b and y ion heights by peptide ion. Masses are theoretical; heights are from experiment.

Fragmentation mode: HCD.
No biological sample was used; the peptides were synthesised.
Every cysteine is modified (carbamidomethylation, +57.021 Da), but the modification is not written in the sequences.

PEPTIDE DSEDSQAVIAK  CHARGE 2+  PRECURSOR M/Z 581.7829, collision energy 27
    831.457 : 100 [y8]
    331.234 : 62 [y3]
    218.150 : 57 [y2]
    716.430 : 52 [y7]
    960.500 : 43 [y9]
    203.066 : 36 [b2]
    501.340 : 30 [y5]
    629.398 : 22 [y6]
    147.113 : 20 [y1]
    430.302 : 17 [y4]
    447.136 : 13 [b4]
    832.332 : 12 [b8]
    332.109 : 11 [b3]
    733.263 : 9 [b7]
    945.416 : 8 [b9]
    534.168 : 7 [b5]
    524.269 : 6 [y10++]
    1016.453 : 5 [b10]
    480.753 : 5 [y9++]
    662.226 : 4 [b6]
    358.719 : 2 [y7++]

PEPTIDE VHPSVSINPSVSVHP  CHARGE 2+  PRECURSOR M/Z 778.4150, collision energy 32
    237.135 : 100 [b2]
    1319.695 : 49 [y13]
    1204.632 : 28 [b12]
    722.383 : 14 [y7]
    253.130 : 14 [y2]
    607.320 : 10 [b6]
    1036.542 : 9 [y10]
    1222.643 : 9 [y12]
    836.426 : 8 [y8]
    660.351 : 8 [y13++]
    834.447 : 8 [b8]
    439.230 : 7 [y4]
    728.881 : 6 [y14++]
    949.510 : 4 [y9]
    1135.611 : 4 [y11]
    602.820 : 3 [b12++]
    116.071 : 3 [y1]
    720.404 : 3 [b7]
    720.883 : 3 [b14++]
    1303.700 : 3 [b13]
    1018.532 : 2 [b10]
    334.187 : 2 [b3]
    352.198 : 2 [y3]
    421.219 : 2 [b4]

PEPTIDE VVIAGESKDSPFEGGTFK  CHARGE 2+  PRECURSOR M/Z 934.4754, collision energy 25
    835.407 : 100 [y16++]
    778.865 : 53 [y15++]
    199.144 : 28 [b2]
    969.468 : 28 [y9]
    1299.622 : 28 [y12]
    1485.686 : 26 [y14]
    312.228 : 25 [b3]
    1084.495 : 24 [y10]
    509.272 : 24 [y5]
    743.346 : 23 [y14++]
    899.483 : 22 [b9]
    1556.723 : 19 [y15]
    882.436 : 18 [y8]
    884.941 : 14 [y17++]
    1212.589 : 13 [y11]
    986.515 : 12 [b10]
    383.265 : 12 [b4]
    569.329 : 11 [b6]
    1359.679 : 11 [b13]
    294.181 : 10 [y2]
    1428.664 : 9 [y13]
    784.456 : 8 [b8]
    638.314 : 7 [y6]
    656.361 : 6 [b7]
    452.250 : 5 [y4]
    440.287 : 5 [b5]
    147.113 : 5 [y1]

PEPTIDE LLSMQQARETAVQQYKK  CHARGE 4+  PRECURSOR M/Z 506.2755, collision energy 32
    789.423 : 100 [y13++]
    725.394 : 50 [y12++]
    227.175 : 28 [b2]
    661.365 : 26 [y11++]
    898.460 : 23 [y15++]
    599.309 : 22 [y15+++]
    854.944 : 19 [y14++]
    694.388 : 19 [y5]
    147.113 : 17 [y1]
    275.208 : 12 [y2]
    570.298 : 12 [y14+++]
    793.457 : 12 [y6]
    566.330 : 10 [y4]
    438.271 : 10 [y3]
    526.618 : 9 [y13+++]
    625.846 : 7 [y10++]
    864.494 : 7 [y7]
    772.402 : 7 [b7]
    397.232 : 6 [y6++]
    314.207 : 4 [b3]
    637.004 : 3 [y16+++]
    432.751 : 3 [y7++]
    347.698 : 2 [y5++]
    965.541 : 2 [y8]
    1094.584 : 2 [y9]
    529.277 : 2 [b9++]
    483.274 : 2 [y8++]
    615.319 : 1 [b11++]
    573.307 : 1 [b5]

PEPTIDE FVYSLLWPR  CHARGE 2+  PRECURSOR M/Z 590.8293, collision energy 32
    934.515 : 100 [y7]
    771.451 : 39 [y6]
    247.144 : 28 [b2]
    571.335 : 26 [y4]
    458.251 : 22 [y3]
    272.172 : 17 [y2]
    684.419 : 16 [y5]
    1033.583 : 5 [y8]
    175.119 : 5 [y1]
    410.207 : 2 [b3]
    497.239 : 2 [b4]
    610.324 : 1 [b5]
    467.761 : 1 [y7++]
    342.713 : 1 [y5++]
    909.487 : 1 [b7]
    723.408 : 1 [b6]

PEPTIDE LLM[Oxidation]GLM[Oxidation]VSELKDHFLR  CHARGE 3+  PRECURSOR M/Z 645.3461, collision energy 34
    780.914 : 100 [y13++]
    572.330 : 93 [y4]
    175.119 : 76 [y1]
    1144.611 : 65 [y9]
    687.357 : 62 [y5]
    227.175 : 57 [b2]
    790.420 : 51 [b7]
    695.861 : 48 [y11++]
    854.431 : 46 [y14++]
    622.343 : 40 [y10++]
    815.452 : 39 [y6]
    572.809 : 37 [y9++]
    928.536 : 34 [y7]
    1243.679 : 26 [y10]
    752.403 : 23 [y12++]
    1057.579 : 23 [y8]
    374.211 : 22 [b3]
    435.271 : 21 [y3]
    288.203 : 13 [y2]
    464.772 : 13 [y7++]
    877.452 : 10 [b8]
    344.182 : 10 [y5++]
    286.669 : 10 [y4++]
    408.230 : 9 [y6++]
    624.341 : 9 [b11++]
    529.293 : 8 [y8++]
    544.316 : 6 [b5]

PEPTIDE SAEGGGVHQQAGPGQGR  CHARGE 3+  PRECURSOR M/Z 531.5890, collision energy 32
    653.324 : 100 [y14++]
    717.845 : 83 [y15++]
    159.076 : 72 [b2]
    571.295 : 25 [y6]
    518.258 : 19 [y10++]
    514.273 : 18 [y5]
    624.813 : 17 [y13++]
    642.332 : 13 [y7]
    898.449 : 12 [y9]
    709.824 : 12 [b16++]
    257.640 : 11 [y5++]
    753.364 : 9 [y16++]
    288.119 : 9 [b3]
    286.151 : 7 [y6++]
    1035.508 : 6 [y10]
    232.140 : 6 [y2]
    770.390 : 6 [y8]
    175.119 : 5 [y1]
    417.220 : 5 [y4]
    596.302 : 5 [y12++]
    360.199 : 4 [y3]

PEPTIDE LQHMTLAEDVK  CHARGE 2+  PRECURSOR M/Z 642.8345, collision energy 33
    522.263 : 100 [y9++]
    246.181 : 88 [y2]
    906.460 : 66 [y8]
    775.420 : 65 [y7]
    1043.519 : 61 [y9]
    379.209 : 58 [b3]
    147.113 : 52 [y1]
    361.208 : 26 [y3]
    1039.488 : 24 [b9]
    561.288 : 22 [y5]
    242.150 : 22 [b2]
    674.372 : 18 [y6]
    611.297 : 13 [b5]
    510.249 : 12 [b4]
    490.251 : 12 [y4]
    724.381 : 11 [b6]
    795.418 : 9 [b7]
    924.461 : 5 [b8]
    586.292 : 4 [y10++]
    1138.556 : 3 [b10]

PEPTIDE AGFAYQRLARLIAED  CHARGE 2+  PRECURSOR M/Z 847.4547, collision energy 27
    780.936 : 100 [b14++]
    680.896 : 14 [b12++]
    567.812 : 12 [b10++]
    716.415 : 10 [b13++]
    624.354 : 6 [b11++]
    900.515 : 5 [y8]
    334.124 : 4 [y3]
    276.134 : 4 [b3]
    347.171 : 4 [b4]
    794.394 : 3 [b7]
    263.087 : 3 [y2]
    978.516 : 2 [b9]
    447.209 : 2 [y4]
    510.235 : 2 [b5]
    560.293 : 2 [y5]

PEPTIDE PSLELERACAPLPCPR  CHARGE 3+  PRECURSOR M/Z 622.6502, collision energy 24
    841.429 : 100 [y14++]
    884.945 : 86 [y15++]
    784.887 : 49 [y13++]
    739.392 : 46 [y6]
    564.279 : 43 [b10++]
    720.366 : 42 [y12++]
    529.255 : 41 [y4]
    185.092 : 23 [b2]
    669.345 : 19 [b6]
    669.348 : 19 [b12++]
    370.200 : 19 [y6++]
    663.824 : 17 [y11++]
    1127.551 : 15 [b10]
    427.219 : 14 [b4]
    528.761 : 14 [b9++]
    612.806 : 12 [b11++]
    599.303 : 8 [y10++]
    298.176 : 8 [b3]
    265.131 : 4 [y4++]
    810.429 : 4 [y7]
    448.745 : 4 [b8++]
    642.339 : 4 [y5]
    413.227 : 2 [b7++]

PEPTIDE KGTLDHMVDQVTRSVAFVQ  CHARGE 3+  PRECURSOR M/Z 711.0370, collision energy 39
    147.076 : 100 [y1]
    869.949 : 27 [b16++]
    246.145 : 18 [y2]
    652.341 : 16 [b6]
    834.430 : 16 [b15++]
    515.282 : 15 [b5]
    943.483 : 9 [b17++]
    783.382 : 7 [b7]
    997.477 : 6 [b9]
    784.896 : 6 [b14++]
    741.380 : 5 [b13++]
    907.500 : 4 [y8]
    392.195 : 4 [b7++]
    400.255 : 4 [b4]
    499.242 : 4 [b9++]
    186.124 : 4 [b2]
    326.674 : 3 [b6++]
    563.271 : 3 [b10++]
    882.450 : 3 [b8]
    287.171 : 3 [b3]
    1224.604 : 3 [b11]
    612.806 : 2 [b11++]
    441.729 : 2 [b8++]
    258.145 : 2 [b5++]
    625.330 : 1 [y11++]

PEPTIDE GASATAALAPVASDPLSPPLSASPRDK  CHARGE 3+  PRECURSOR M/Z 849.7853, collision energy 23
    917.489 : 100 [y18++]
    1045.068 : 61 [y21++]
    953.007 : 52 [y19++]
    1009.549 : 52 [y20++]
    1080.587 : 34 [y22++]
    1067.584 : 22 [y10]
    534.296 : 19 [y10++]
    873.479 : 18 [y8]
    714.378 : 17 [b9]
    643.341 : 17 [b8]
    682.880 : 16 [y13++]
    459.220 : 12 [b6]
    819.428 : 11 [y16++]
    530.257 : 9 [b7]
    388.183 : 9 [b5]
    287.135 : 9 [b4]
    147.113 : 9 [y1]
    216.098 : 7 [b3]